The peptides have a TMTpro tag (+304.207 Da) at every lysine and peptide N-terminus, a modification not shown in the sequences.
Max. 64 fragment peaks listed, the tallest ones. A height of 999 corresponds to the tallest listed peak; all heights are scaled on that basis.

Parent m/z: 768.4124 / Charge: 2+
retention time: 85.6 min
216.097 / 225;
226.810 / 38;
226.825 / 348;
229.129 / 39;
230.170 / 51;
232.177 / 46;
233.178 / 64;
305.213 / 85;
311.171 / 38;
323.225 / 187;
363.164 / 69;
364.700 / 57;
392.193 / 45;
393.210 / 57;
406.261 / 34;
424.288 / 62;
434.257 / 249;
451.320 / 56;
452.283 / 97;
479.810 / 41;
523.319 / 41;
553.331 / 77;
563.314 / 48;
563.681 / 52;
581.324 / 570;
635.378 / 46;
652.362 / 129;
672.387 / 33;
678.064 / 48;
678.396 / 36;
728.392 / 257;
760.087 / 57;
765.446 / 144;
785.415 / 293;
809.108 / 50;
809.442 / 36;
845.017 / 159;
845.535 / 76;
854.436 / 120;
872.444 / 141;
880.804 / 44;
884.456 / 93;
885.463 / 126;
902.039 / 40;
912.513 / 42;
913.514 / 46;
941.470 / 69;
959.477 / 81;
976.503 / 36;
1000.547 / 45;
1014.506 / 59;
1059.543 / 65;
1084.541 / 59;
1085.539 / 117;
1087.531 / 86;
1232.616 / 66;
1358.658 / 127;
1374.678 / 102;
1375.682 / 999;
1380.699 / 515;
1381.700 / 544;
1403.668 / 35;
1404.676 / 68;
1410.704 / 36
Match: FAELFSQYAR
How sure: probable
Modified residues: only the fixed ones
Theoretical neutral mass: 1534.8105 Da
Mass error: -0.1 ppm
What each peak is:
y2-NH3: 229.13
whole tag: 305.21
y3-NH3: 392.19
a1: 424.29
b1: 452.28
b2: 523.32
b3: 652.36
b4: 765.45
y7: 884.46
b5: 912.51
b5 M+1: 913.51
y9: 1084.54

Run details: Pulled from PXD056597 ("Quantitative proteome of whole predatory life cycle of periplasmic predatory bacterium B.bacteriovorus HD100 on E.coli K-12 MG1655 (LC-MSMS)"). The sample was obtained from Bdellovibrio bacteriovorus HD100. Recorded for this sample: strain: HD100 and K-12 MG1655; material: cell pellet; genotype: wild type; medium: Ca/HEPES buffer. Enzyme used for proteolysis: trypsin. The data come from Orbitrap Fusion Lumos.